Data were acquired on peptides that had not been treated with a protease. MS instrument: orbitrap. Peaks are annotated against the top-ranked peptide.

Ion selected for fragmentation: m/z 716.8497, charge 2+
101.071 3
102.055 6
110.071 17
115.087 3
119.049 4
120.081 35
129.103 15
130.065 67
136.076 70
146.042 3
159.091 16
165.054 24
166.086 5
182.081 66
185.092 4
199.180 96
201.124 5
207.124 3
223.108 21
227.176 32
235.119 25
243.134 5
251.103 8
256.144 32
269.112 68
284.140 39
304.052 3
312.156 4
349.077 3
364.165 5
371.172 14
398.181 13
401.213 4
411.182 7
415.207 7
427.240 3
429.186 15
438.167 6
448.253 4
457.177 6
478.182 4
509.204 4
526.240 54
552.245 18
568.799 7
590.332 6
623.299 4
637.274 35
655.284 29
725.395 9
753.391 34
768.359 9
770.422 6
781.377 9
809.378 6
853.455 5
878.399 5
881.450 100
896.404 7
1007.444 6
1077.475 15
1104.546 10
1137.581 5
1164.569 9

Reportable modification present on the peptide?
No, none.

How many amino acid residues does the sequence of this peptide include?
11 residues in total.

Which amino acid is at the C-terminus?
Tyrosine (Y)

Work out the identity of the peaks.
{"101.071": "immonium Q", "102.055": "immonium E", "110.071": "immonium H", "136.076": "immonium Y", "159.091": "immonium W", "182.081": "y1", "199.180": "a2", "207.124": "int(PH-CO)", "227.176": "b2", "235.119": "int(PH)", "243.134": "int(IE)", "251.103": "y2-H2O", "256.144": "int(PW-CO)", "269.112": "y2", "284.140": "int(PW)", "371.172": "int(PWS)", "398.181": "int(PHY)", "429.186": "int(HYQ)", "526.240": "int(PHYQ)", "552.245": "y4", "590.332": "b5", "725.395": "a6", "753.391": "b6", "853.455": "a7", "881.450": "b7", "1077.475": "y8", "1164.569": "b9"}

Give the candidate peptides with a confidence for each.
LIEPHYQPWSY (confidence 99%)

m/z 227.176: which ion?
That's b2 at m/z 227.176, in other words the first 2 residues (LI), charge 1+.

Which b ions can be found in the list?
b2, b5, b6, b7 and b9.

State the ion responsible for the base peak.
It is b7 at m/z 881.450: the first 7 residues (LIEPHYQ), charge 1+.

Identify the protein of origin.
RUN domain-containing protein 1 (RUNDC1, Q96C34), residues 564 to 574.